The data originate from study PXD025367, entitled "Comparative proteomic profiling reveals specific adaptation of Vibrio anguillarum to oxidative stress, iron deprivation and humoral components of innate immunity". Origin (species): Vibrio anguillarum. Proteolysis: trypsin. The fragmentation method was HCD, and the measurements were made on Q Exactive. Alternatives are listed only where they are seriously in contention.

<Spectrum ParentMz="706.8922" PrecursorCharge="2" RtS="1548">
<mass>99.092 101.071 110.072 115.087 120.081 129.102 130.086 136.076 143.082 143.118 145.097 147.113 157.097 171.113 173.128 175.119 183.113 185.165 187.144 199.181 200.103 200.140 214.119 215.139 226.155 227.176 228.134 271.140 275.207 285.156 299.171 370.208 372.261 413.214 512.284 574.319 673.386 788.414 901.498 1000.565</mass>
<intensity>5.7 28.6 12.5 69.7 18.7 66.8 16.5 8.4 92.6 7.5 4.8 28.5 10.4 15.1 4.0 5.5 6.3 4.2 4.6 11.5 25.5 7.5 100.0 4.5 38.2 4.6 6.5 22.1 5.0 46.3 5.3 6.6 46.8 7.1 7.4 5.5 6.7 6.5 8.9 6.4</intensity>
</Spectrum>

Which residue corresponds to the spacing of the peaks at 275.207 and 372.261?
The observed gap, 97.054, agrees with the residue mass of proline (P), 97.053.

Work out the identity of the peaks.
147.113 [y1], 275.207 [y2], 372.261 [y3], 574.319 [y5], 673.386 [y6], 788.414 [y7], 901.498 [y8], 1000.565 [y9], 143.082 [b1], 214.119 [b2], 285.156 [b3], 413.214 [b4], 512.284 [b5], 129.102 [y1-H2O], 130.086 [y1-NH3], 115.087 [a1], 200.103 [internal-AQ], 200.140 [internal-QV-CO], 226.155 [internal-PK], 228.134 [internal-QV], 271.140 [internal-AAQ], 299.171 [internal-AQV], 370.208 [internal-AAQV], 101.071 [Imm-Q]

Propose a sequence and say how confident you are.
(+43.01)-VAAQVIDVSDPKK (0.90)

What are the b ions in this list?
b1, b2, b3, b4 and b5.

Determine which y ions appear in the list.
y1, y2, y3, y5, y6, y7, y8 and y9.

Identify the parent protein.
SDR family oxidoreductase (ERJ77_12805, A0A290PXU1), residues 55 to 67 (other genes whose proteins hold it: 3).